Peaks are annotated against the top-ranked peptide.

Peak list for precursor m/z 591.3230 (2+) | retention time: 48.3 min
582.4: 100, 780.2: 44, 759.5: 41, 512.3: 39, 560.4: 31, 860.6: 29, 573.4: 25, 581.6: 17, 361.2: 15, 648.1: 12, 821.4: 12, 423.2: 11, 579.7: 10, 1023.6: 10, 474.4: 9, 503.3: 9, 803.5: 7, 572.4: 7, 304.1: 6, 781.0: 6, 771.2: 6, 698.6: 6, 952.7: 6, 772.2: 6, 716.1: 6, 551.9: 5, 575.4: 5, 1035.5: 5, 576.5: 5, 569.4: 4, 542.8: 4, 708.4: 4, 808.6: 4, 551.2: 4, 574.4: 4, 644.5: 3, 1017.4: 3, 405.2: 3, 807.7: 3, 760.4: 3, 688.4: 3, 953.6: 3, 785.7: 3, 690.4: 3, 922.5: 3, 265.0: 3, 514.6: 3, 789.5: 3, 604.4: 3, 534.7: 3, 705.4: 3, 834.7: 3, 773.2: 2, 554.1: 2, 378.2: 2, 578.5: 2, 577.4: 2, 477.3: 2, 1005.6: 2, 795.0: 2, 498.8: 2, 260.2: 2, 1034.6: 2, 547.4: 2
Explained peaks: 260.2 y2, 361.2 y3, 474.4 y4, 644.5 y6, 759.5 y7, 860.6 y8, 1023.6 y9, 512.3 y9++, 423.2 b4, 708.4 b7, 821.4 b8, 922.5 b9, 1035.5 b10, 569.4 y5-H2O, 1005.6 y9-H2O, 503.3 y9-H2O++, 304.1 b3-H2O, 405.2 b4-H2O, 690.4 b7-H2O, 803.5 b8-H2O, 582.4 p-H2O++, 760.4 y7 M+1
Call: GTYTN[+0.9840]GIITIK, confident, 98%
Modifications: deamidation on N5
Formula: C53H88N12O18
Calculated mass: 1180.6340 Da
Explained intensity: 54%
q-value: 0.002
Protein match: Zinc-ribbon domain-containing protein (SAMN02745229_00401, A0A1M5SU29)
Residues: 98-108
Order not fixed by the main ion series: G1-T2, G6-I7

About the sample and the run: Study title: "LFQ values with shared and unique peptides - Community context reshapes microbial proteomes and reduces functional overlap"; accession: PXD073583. Synthetic consortia of gut-derived bacteria were grown as single cultures, pairwise cultures and four-member communities in YCFA medium with wheat straw fiber or fructose as the carbon source. Proteomes of cell pellets and supernatants were profiled to test how community partners, versus carbon source, shape each species' protein abundance and functional overlap. Recorded for this sample: medium: YCFA medium. The protease used was trypsin. Which fragmentation method? CID. MS2 resolution: low (0.5 m/z tolerance).